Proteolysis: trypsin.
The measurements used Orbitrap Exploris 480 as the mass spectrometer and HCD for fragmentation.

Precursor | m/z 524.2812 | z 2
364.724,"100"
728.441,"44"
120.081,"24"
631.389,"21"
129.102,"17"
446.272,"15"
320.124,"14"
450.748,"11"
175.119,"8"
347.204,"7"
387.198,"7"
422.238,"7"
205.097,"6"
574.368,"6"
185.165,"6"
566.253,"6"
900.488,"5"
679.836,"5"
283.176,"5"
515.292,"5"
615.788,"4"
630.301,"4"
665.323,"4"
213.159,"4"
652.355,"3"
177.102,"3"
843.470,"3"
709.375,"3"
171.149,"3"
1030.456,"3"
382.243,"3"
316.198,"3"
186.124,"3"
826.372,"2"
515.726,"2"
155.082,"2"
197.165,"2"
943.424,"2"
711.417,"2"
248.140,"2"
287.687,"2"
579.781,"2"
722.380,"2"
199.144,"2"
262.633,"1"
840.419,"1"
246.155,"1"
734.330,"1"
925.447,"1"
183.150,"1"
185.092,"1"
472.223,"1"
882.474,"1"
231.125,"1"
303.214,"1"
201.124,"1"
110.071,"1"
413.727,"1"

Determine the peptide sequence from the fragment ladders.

The precursor at m/z 524.2812 with charge 2+ has a neutral mass of 1046.548 Da.

Beginning at water plus a proton (19.018), read the y ions from the C-terminus:
y1 175.119: +156.101 = R
y2 246.155: +71.036 = A
y3 347.204: +101.049 = T
y4 446.272: +99.068 = V
y5 574.368: +128.096 = K
y6 631.389: +57.021 = G
y7 728.441: +97.052 = P
y8 843.470: +115.029 = D
y9 900.488: +57.018 = G
Taking the last y ion from MH+ leaves 147.07 = F

b ions: N-terminus first, starting mass one proton (1.007):
b2 205.097: +204.090 = a gap that could be F + G
b3 320.124: +115.027 = D

Calculated mass 1046.551 Da; matched peptide FGDPGKVTAR.

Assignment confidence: 0.99
Fragment annotation:
175.12	y1
246.16	y2
347.20	y3
446.27	y4
574.37	y5
287.69	y5^2
631.39	y6
316.20	y6^2
728.44	y7
364.72	y7^2
843.47	y8
422.24	y8^2
900.49	y9
450.75	y9^2
205.10	b2
320.12	b3
711.42	y7-NH3
413.73	y8-NH3^2
882.47	y9-H2O
177.10	a2
155.08	PG internal
186.12	GK internal
201.12	VT internal
283.18	PGK internal
382.24	PGKV internal
120.08	immonium F